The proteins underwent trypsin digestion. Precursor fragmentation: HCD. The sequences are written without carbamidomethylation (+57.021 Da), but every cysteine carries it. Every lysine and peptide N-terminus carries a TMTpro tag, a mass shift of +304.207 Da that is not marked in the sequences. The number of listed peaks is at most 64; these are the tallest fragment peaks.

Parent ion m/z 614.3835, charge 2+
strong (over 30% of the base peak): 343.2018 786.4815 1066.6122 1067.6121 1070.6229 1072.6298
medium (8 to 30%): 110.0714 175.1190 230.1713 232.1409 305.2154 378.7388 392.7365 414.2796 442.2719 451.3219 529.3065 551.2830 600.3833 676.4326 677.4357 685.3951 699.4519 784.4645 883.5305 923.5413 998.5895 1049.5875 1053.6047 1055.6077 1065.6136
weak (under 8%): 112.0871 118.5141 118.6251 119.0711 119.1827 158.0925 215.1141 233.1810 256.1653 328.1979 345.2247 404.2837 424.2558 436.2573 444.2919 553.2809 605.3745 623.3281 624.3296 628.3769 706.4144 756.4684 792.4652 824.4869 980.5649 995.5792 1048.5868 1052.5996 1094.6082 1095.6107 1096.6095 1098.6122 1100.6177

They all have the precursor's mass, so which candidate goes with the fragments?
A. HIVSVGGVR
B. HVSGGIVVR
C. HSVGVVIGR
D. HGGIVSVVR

Option C, HSVGVVIGR.

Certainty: fairly confident, 90%
Fragment ions: [(175.1190, "y(1)"), (232.1409, "y(2)"), (345.2247, "y(3)"), (444.2919, "y(4)"), (600.3833, "y(6)"), (699.4519, "y(7)"), (786.4815, "y(8)"), (442.2719, "b(1)"), (529.3065, "b(2)"), (628.3769, "b(3)"), (685.3951, "b(4)"), (343.2018, "b(4)(2+)"), (784.4645, "b(5)"), (392.7365, "b(5)(2+)"), (883.5305, "b(6)"), (158.0925, "y(1)-NH3"), (215.1141, "y(2)-NH3"), (328.1979, "y(3)-NH3"), (414.2796, "a(1)"), (756.4684, "a(5)"), (605.3745, "precursor-H2O(2+)"), (256.1653, "VGV internal"), (110.0714, "immonium H"), (112.0871, "immonium R-NH3"), (305.2154, "cleaved tag")]